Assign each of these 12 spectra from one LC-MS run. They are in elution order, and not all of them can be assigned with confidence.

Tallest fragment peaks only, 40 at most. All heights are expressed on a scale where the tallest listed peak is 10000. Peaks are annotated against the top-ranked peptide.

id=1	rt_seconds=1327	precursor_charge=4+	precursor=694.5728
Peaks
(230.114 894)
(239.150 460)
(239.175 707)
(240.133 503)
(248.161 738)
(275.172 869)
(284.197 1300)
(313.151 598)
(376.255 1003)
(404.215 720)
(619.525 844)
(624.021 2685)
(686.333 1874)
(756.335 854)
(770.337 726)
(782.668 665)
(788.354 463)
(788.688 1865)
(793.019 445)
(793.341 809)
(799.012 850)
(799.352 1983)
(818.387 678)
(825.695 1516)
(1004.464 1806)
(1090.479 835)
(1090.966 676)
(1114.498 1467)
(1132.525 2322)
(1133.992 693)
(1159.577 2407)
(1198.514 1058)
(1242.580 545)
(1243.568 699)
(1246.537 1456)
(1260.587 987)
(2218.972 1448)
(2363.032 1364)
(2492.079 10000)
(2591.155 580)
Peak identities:
- 248.161: y2
- 376.255: y3
- 1090.479: y17 2+
- 799.012: y20 3+
- 2492.079: y21
- 1246.537: y21 2+
- 2591.155: y22
- 284.197: b3
- 1114.498: b19 2+
- 1133.992: b20-H2O 2+
- 313.151: int PSGA
- 799.352: y20 3+ isotope
Sequence: AIVPSGASTGQHEAC[+305.0682]ELRDGDKTK, 0.30; something unlisted, 0.70
Neutral mass: 2774.262 Da

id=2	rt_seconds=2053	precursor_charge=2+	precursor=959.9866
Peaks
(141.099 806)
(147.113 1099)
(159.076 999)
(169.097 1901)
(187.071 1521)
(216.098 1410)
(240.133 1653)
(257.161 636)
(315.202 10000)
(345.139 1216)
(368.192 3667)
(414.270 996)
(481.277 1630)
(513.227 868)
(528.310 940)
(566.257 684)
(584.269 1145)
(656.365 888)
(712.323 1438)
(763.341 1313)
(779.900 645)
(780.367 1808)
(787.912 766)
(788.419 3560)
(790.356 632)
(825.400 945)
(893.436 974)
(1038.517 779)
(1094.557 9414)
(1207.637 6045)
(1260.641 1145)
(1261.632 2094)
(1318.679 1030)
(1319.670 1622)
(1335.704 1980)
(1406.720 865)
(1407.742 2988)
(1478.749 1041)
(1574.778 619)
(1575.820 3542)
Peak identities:
- 147.113: y1
- 315.202: y3
- 414.270: y4
- 528.310: y5
- 656.365: y6
- 1094.557: y11
- 1207.637: y12
- 1335.704: y13
- 1406.720: y14
- 787.912: y16 2+
- 159.076: b2
- 216.098: b3
- 345.139: b4
- 513.227: b6
- 584.269: b7
- 712.323: b8
- 825.400: b9
- 1318.679: y13-NH3
- 566.257: b7-H2O
- 169.097: int PA
- 187.071: int GE
- 240.133: int PAA
- 368.192: int PAAQ
- 481.277: int PAAQI
Sequence: SAGEPAAQIGD[-18.0106]GQVQNVPAK, 0.80; something unlisted, 0.20
Neutral mass: 1917.959 Da

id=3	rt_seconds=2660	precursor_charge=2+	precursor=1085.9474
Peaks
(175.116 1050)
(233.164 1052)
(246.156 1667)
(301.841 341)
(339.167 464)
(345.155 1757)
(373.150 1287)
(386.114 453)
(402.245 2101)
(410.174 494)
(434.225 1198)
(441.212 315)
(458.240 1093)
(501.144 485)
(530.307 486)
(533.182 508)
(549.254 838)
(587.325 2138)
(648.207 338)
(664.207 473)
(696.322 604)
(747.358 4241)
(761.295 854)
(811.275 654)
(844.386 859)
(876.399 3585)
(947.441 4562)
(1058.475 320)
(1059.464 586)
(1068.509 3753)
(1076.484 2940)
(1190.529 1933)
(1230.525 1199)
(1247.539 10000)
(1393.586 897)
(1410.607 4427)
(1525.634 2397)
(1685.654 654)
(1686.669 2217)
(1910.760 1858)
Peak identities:
- 175.116: y1
- 246.156: y2
- 402.245: y4
- 530.307: y5
- 587.325: y6
- 747.358: y7
- 876.399: y8
- 947.441: y9
- 1076.484: y10
- 1190.529: y11
- 1247.539: y12
- 1410.607: y13
- 1525.634: y14
- 1685.654: y15
- 1910.760: y18
- 761.295: b7
- 1058.475: y10-H2O
- 1059.464: y10-NH3
- 1230.525: y12-NH3
- 1393.586: y13-NH3
- 233.164: a2
- 373.150: int FD[-18.0106]GA
- 386.114: int D[-18.0106]GAC[+57.0215]
Sequence: LFD[-18.0106]GAC[+57.0215]DYGNEAEC[+57.0215]GQGVAR, 0.85; something unlisted, 0.15
Mods: dehydration on D3, carbamidomethylation on C6 and carbamidomethylation on C14 | Monoisotopic mass: 2169.8844 Da | Intensity explained: 76% | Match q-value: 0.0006 | From protein: NADP-dependent oxidoreductase domain-containing protein (SMACR_04649, A0A8S8ZGR5) | Neutral mass: 2169.880 Da

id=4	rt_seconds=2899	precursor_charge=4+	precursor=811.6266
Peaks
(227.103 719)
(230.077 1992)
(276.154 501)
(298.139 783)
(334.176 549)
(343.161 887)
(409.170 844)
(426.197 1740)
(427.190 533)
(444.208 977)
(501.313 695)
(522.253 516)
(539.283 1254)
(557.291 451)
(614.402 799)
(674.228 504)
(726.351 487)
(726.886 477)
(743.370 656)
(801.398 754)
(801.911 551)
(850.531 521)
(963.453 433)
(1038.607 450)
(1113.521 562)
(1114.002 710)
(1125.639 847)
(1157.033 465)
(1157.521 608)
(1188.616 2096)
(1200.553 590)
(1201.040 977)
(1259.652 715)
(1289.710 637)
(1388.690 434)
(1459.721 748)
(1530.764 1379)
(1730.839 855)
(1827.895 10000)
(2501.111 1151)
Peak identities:
- 276.154: y2
- 963.453: y8
- 1188.616: y10
- 1259.652: y11
- 1388.690: y12
- 1459.721: y13
- 1530.764: y14
- 801.398: y15 2+
- 1730.839: y16
- 1827.895: y17
- 2501.111: y24
- 230.077: b2
- 343.161: b3
- 444.208: b4
- 557.291: b5
- 743.370: b6
- 426.197: b4-H2O
- 539.283: b5-H2O
- 726.351: b6-NH3
- 227.103: int EP
- 298.139: int PEA
Sequence: DNLTLWTSSDN[-17.0265]GEPEAAAEAPKAEEKTEEK, 0.70; something unlisted, 0.30
Neutral mass: 3242.477 Da

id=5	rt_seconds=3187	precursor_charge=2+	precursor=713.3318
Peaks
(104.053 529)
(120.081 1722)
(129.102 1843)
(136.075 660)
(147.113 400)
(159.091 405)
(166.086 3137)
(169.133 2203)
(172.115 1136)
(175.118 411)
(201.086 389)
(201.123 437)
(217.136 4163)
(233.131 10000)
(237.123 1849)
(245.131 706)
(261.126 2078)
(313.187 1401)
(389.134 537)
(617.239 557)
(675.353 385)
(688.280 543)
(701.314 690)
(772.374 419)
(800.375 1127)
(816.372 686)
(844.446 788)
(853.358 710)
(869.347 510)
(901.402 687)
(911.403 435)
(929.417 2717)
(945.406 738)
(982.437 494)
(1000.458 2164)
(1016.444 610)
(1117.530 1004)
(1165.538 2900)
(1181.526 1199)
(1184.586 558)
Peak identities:
- 166.086: y1
- 237.123: y2
- 853.358: y7
- 1165.538: y10
- 261.126: b2
- 233.131: a2
- 201.086: int EA
- 313.187: int PSK
- 617.239: int PMC[+57.0215]VE
- 688.280: int PMC[+57.0215]VEA
- 701.314: int PSKPMC[+57.0215]
- 104.053: imm M
- 120.081: imm F
Sequence: M[+15.9949]IPSKPMC[+57.0215]VEAF, 0.45; MIPSKPM[+15.9949]C[+57.0215]VEAF, 0.15; something unlisted, 0.40
Neutral mass: 1424.649 Da

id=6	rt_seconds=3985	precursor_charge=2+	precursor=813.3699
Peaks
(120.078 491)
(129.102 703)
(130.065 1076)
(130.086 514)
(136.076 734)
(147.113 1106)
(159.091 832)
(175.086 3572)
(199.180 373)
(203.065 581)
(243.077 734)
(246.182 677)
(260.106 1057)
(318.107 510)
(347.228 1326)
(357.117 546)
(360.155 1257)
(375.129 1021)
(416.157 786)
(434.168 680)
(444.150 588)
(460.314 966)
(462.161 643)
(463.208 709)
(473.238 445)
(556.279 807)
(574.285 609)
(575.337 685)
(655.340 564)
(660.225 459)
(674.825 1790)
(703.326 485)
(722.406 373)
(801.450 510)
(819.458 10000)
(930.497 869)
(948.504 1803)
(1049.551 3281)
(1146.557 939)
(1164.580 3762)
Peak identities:
- 147.113: y1
- 246.182: y2
- 347.228: y3
- 460.314: y4
- 575.337: y5
- 722.406: y6
- 819.458: y7
- 948.504: y8
- 1049.551: y9
- 1164.580: y10
- 203.065: b2
- 462.161: b4
- 129.102: y1-H2O
- 130.086: y1-NH3
- 801.450: y7-H2O
- 930.497: y8-H2O
- 1146.557: y10-H2O
- 574.285: y10-NH3 2+
- 674.825: y11-H2O 2+
- 703.326: y12-H2O 2+
- 444.150: b4-H2O
- 660.225: b6-H2O
- 434.168: a4
- 318.107: int W[+15.9949]D
- 360.155: int PFD
- 375.129: int DGW[+15.9949]
- 473.238: int PFDL
- 120.078: imm F
- 159.091: imm W
Sequence: SDGW[+15.9949]DTEPFDLTVK, 0.75; something unlisted, 0.25
Neutral mass: 1624.725 Da

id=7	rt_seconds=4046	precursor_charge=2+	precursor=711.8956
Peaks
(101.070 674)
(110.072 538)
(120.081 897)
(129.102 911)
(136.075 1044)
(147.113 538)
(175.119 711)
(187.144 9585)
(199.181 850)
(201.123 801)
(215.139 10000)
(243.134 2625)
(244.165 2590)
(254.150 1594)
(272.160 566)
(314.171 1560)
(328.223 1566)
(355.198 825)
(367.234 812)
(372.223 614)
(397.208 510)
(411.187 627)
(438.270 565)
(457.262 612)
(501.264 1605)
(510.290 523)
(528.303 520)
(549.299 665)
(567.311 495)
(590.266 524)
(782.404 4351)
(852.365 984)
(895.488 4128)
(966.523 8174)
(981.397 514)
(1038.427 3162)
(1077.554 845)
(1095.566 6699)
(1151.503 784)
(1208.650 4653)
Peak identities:
- 147.113: y1
- 244.165: y2
- 372.223: y3
- 501.264: y4
- 782.404: y7
- 895.488: y8
- 966.523: y9
- 1095.566: y10
- 1208.650: y11
- 215.139: b2
- 328.223: b3
- 457.262: b4
- 528.303: b5
- 129.102: y1-H2O
- 355.198: y3-NH3
- 1077.554: y10-H2O
- 510.290: b5-H2O
- 187.144: a2
- 243.134: int LE
- 314.171: int LEA
- 411.187: int EAID[-18.0106]
- 101.070: imm Q
Sequence: TLLEAID[-18.0106]AIEQPK, 0.85; something unlisted, 0.15
Mods: dehydration on D7 | Monoisotopic mass: 1421.7766 Da | Intensity explained: 80% | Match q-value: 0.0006 | From protein: Elongation factor 1-alpha (TEF, Q09069) | Neutral mass: 1421.777 Da

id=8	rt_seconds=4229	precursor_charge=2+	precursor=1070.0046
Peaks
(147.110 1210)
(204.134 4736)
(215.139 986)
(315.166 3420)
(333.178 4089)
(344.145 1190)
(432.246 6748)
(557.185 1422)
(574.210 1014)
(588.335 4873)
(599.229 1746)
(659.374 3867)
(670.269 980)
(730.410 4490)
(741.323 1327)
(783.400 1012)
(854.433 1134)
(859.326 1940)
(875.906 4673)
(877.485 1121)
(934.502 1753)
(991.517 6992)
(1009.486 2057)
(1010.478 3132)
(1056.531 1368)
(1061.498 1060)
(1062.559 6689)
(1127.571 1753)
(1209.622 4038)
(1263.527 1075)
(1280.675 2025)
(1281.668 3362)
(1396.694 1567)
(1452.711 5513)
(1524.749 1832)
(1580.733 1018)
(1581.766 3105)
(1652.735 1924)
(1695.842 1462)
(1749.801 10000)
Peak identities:
- 147.110: y1
- 204.134: y2
- 333.178: y3
- 432.246: y4
- 588.335: y6
- 659.374: y7
- 730.410: y8
- 877.485: y9
- 934.502: y10
- 991.517: y11
- 1062.559: y12
- 1209.622: y13
- 1280.675: y14
- 1452.711: y16
- 344.145: b3
- 315.166: y3-H2O
- 599.229: b6-NH3
- 670.269: b7-NH3
- 1061.498: prec-NH3 2+
Sequence: IN[+0.9840]DTNGAGDAFAGGFAAGVVEGK, 0.90; INDTN[+0.9840]GAGDAFAGGFAAGVVEGK, 0.05
Mods: deamidation on N2 | Monoisotopic mass: 2137.9916 Da | Intensity explained: 59% | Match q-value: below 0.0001 | From protein: adenosine kinase (SMACR_08849, A0A8S8ZX77) | Neutral mass: 2137.995 Da

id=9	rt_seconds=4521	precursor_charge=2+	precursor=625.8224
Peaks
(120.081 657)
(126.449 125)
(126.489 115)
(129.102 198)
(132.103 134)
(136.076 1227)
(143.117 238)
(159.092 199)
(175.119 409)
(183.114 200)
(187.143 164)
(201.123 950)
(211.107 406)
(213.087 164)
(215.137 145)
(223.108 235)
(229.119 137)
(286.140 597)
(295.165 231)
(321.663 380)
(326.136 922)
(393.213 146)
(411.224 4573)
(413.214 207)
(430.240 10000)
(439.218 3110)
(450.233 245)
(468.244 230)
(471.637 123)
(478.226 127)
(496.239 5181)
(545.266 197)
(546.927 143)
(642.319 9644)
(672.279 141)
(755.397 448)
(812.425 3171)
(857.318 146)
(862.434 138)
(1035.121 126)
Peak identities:
- 175.119: y1
- 430.240: y4
- 545.266: y5
- 642.319: y6
- 321.663: y6 2+
- 755.397: y7
- 812.425: y8
- 229.119: b2
- 326.136: b3
- 439.218: b4
- 496.239: b5
- 413.214: y4-NH3
- 211.107: b2-H2O
- 478.226: b5-H2O
- 201.123: a2
- 411.224: a4
- 468.244: a5
- 213.087: int PD
Sequence: EVD[-18.0106]IGIPDPTGR, 0.85; something unlisted, 0.15
Mods: dehydration on D3 | Monoisotopic mass: 1249.6303 Da | Intensity explained: 88% | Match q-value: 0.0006 | From protein: CDC48 protein (SMACR_00109, A0A8S8ZNS3) | Neutral mass: 1249.630 Da

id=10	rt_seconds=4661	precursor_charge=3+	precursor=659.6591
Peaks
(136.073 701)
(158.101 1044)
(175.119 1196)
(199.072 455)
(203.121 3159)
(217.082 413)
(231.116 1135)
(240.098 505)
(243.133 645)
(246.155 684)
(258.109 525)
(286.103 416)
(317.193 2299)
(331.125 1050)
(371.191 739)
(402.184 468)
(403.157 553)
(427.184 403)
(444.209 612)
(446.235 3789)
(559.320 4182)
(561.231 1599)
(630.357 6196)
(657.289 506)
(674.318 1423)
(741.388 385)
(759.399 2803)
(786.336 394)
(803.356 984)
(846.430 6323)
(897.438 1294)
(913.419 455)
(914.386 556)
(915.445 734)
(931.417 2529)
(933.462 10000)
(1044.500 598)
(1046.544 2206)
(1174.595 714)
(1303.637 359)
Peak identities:
- 175.119: y1
- 246.155: y2
- 317.193: y3
- 446.235: y4
- 559.320: y5
- 630.357: y6
- 759.399: y7
- 846.430: y8
- 933.462: y9
- 1046.544: y10
- 1174.595: y11
- 1303.637: y12
- 231.116: b2
- 561.231: b5
- 674.318: b6
- 803.356: b7
- 931.417: b8
- 1044.500: b9
- 741.388: y7-H2O
- 915.445: y9-H2O
- 657.289: b6-NH3
- 786.336: b7-NH3
- 914.386: b8-NH3
- 203.121: a2
- 199.072: int SE-H2O
- 217.082: int SE
- 240.098: int EQ-H2O
- 243.133: int EL
- 258.109: int EQ
- 331.125: int SNE
- 371.191: int LEQ
- 444.209: int SNEL
Sequence: MVSNELEQLSSEALEAAR, 0.99
Mods: none | Monoisotopic mass: 1975.9521 Da | Intensity explained: 92% | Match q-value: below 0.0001 | From protein: Uncharacterized protein (SMACR_05514, A0A8S8ZXK1) | Neutral mass: 1975.955 Da | Termini: one end was not made by the enzyme

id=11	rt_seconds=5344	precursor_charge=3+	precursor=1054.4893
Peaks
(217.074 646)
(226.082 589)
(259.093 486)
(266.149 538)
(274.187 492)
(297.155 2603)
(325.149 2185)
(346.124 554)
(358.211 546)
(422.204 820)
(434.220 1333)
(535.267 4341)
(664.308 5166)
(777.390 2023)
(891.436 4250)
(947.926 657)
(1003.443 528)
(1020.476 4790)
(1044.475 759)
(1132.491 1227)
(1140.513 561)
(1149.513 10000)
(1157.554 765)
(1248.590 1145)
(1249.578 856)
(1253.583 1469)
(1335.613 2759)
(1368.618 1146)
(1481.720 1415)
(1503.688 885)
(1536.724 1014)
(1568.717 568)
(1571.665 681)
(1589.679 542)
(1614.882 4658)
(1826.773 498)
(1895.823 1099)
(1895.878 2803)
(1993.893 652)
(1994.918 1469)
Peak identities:
- 274.187: y2
- 434.220: y3
- 535.267: y4
- 664.308: y5
- 777.390: y6
- 891.436: y7
- 1020.476: y8
- 1149.513: y9
- 1248.590: y10
- 1335.613: y11
- 226.082: b3
- 325.149: b4
- 422.204: b5
- 1140.513: b11
- 1253.583: b12
- 1368.618: b13
- 1481.720: b14
- 1568.717: b15
- 1249.578: b23 2+
- 1003.443: y8-NH3
- 1132.491: y9-NH3
- 1536.724: y27-H2O 2+
- 1895.823: b18-H2O
- 1994.918: b19-H2O
- 297.155: a4
- 259.093: int EE
- 346.124: int SEE
- 358.211: int PLF
Sequence: AN[-17.0265]GVPLFSSHM[+15.9949]IDLSEESVEENIETC[+57.0215]VR, 0.70; something unlisted, 0.30
Neutral mass: 3160.446 Da

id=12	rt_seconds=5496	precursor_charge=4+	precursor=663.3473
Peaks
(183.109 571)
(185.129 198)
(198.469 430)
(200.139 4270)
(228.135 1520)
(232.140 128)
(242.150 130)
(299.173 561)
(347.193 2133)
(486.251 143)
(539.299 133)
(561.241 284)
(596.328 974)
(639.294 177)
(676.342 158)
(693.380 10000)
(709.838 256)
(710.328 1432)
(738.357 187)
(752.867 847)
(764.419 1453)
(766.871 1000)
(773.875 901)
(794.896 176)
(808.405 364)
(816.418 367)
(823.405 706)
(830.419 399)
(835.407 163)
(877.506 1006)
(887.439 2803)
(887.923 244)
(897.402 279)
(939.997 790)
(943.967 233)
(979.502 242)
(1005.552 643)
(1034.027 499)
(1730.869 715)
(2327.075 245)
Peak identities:
- 232.140: y2
- 539.299: y5
- 596.328: y6
- 693.380: y7
- 347.193: y7 2+
- 764.419: y8
- 877.506: y9
- 1005.552: y10
- 939.997: y18 2+
- 1034.027: y20 2+
- 808.405: y24 3+
- 228.135: b2
- 299.173: b3
- 676.342: y7-NH3
- 200.139: a2
- 185.129: int IA
- 242.150: int LQ
Sequence: NIAGVETSPVDALNLLQLAPGGHLGR and a calcium ion in place of two protons (+37.947 Da), position not fixed by the fragments, 0.40; something unlisted, 0.60
Neutral mass: 2649.360 Da

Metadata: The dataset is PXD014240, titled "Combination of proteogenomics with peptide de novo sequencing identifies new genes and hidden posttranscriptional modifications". Sample organism: Sordaria macrospora. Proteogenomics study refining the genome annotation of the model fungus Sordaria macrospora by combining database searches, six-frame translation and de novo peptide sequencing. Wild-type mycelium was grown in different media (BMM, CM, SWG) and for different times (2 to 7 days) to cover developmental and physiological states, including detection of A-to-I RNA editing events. Experimental condition: strain: R19027 (wild type); genotype: wild type; genome: PRJNA391581; material: mycelium; time: 7 days; medium: BMM liquid medium; method: trypsin digestion, pH 8. Digest: trypsin.